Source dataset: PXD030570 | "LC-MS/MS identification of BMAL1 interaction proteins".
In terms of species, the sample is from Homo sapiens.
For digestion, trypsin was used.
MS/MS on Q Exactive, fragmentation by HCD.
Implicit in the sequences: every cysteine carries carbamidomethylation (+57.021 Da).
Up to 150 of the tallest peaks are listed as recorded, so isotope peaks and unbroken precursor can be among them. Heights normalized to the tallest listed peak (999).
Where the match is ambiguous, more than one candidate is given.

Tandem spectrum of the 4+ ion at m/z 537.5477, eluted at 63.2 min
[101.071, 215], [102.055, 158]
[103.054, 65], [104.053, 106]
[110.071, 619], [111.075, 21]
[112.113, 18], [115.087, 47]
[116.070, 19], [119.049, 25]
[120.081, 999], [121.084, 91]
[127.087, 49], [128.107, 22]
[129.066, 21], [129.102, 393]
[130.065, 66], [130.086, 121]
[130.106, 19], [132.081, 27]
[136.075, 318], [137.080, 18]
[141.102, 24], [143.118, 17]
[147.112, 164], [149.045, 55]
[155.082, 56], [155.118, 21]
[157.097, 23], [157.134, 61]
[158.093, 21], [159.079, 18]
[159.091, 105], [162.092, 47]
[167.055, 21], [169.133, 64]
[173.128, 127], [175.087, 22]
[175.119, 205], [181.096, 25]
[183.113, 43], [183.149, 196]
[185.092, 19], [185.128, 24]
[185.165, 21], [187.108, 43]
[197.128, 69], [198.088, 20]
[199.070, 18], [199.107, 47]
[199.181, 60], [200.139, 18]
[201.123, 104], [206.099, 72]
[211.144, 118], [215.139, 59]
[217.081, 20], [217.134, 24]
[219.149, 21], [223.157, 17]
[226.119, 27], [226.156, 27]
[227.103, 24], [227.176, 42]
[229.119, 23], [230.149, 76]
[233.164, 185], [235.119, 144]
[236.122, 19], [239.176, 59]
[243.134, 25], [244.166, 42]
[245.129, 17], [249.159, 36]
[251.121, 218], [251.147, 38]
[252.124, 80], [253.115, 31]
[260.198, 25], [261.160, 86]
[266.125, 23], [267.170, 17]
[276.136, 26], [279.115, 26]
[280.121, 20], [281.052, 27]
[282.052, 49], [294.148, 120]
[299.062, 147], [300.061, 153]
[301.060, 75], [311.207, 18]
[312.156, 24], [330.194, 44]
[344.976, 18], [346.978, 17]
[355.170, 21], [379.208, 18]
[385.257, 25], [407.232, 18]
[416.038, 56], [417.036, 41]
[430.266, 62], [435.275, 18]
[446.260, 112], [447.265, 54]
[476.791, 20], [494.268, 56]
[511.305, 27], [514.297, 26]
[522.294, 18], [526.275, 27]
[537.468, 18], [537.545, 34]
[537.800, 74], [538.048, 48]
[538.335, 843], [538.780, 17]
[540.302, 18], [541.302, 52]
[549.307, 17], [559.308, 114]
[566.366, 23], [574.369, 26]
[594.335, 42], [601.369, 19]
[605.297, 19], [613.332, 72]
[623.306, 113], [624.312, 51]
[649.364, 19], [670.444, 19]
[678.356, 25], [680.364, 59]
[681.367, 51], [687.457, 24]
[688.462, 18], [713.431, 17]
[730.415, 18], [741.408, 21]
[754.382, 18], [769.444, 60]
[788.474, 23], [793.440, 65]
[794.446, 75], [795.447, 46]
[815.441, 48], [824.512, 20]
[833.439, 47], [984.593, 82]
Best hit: HPLLLLHQSFQPLESIM[Oxidation]K (0.90)
Mods: oxidation on M17
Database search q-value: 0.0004
From protein: Midasin (MDN1, Q9NU22)
Protein positions: 2037-2054
Taxon: Homo sapiens
Precursor neutral mass: 2146.162 Da
Residues whose order the peaks leave open: H1-P2, S9-Q11, P12-L13
Fragment assignments:
y1: 147.112
y2: 294.148
y3: 407.232
y4: 494.268
y5: 623.306
y5²⁺: 312.156
y7: 833.439
b2: 235.119
b5: 574.369
b6: 687.457
b7: 824.512
b8²⁺: 476.791
y1-H2O: 129.102
y1-NH3: 130.086
y2-CH4SO: 230.149
y2-H2O: 276.136
y4-CH4SO: 430.266
y5-CH4SO: 559.308
y5-H2O: 605.297
y7-CH4SO: 769.444
y7-H2O: 815.441
b3-H2O: 330.194
b9-H2O²⁺: 511.305
b11-NH3²⁺: 649.364
precursor⁴⁺: 537.545
int(LHQ): 379.208
int(PLESI): 540.302
immonium Q: 101.071
immonium E: 102.055
immonium M: 104.053
immonium H: 110.071
immonium F: 120.081
immonium H+i: 111.075
immonium F+i: 121.084
y1-H2O+i: 130.106
b2+i: 236.122
precursor⁴⁺+i: 537.800
precursor⁴⁺+2i: 538.048
y5+i: 624.312
b6+i: 688.462